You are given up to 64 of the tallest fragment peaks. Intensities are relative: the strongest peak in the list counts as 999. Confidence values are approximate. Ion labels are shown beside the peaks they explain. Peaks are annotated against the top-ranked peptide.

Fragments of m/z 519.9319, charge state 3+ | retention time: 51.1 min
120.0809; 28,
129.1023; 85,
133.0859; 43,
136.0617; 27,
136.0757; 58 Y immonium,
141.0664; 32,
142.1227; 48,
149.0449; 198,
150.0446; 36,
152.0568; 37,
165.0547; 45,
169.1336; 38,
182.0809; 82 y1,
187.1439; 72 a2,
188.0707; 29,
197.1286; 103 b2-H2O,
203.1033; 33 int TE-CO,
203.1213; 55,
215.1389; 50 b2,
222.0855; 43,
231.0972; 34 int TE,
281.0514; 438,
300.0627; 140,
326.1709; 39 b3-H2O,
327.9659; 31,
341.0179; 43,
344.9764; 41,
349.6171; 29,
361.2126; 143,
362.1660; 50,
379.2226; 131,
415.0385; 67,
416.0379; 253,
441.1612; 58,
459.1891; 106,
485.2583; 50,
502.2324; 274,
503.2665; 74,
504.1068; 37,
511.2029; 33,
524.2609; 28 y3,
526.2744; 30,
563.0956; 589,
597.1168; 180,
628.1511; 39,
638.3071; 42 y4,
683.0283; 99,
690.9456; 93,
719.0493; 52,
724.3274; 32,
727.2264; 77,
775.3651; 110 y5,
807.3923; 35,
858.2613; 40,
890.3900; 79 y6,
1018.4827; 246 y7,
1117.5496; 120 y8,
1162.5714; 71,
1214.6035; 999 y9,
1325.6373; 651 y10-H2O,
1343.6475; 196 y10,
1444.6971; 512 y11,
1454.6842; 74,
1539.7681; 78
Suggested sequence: LTEPVKDHNWRY
Conf.: 0.99
Modifications: none
Elemental formula: C71H104N20O20
Monoisotopic mass: 1556.7736 Da
Mass error: +0.2 ppm
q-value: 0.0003
From protein: Tripartite motif-containing protein 16 (TRIM16, O95361)
Protein's organism: Homo sapiens
Observed mass: 1556.774 Da

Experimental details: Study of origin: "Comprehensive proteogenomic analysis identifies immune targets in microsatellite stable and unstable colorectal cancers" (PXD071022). Source organism: Homo sapiens. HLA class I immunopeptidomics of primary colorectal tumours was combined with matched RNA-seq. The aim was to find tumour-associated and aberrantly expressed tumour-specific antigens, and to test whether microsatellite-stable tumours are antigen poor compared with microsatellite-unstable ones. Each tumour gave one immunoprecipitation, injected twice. Sample preparation did not include digestion with a protease. The peptides were measured on Orbitrap Ascend.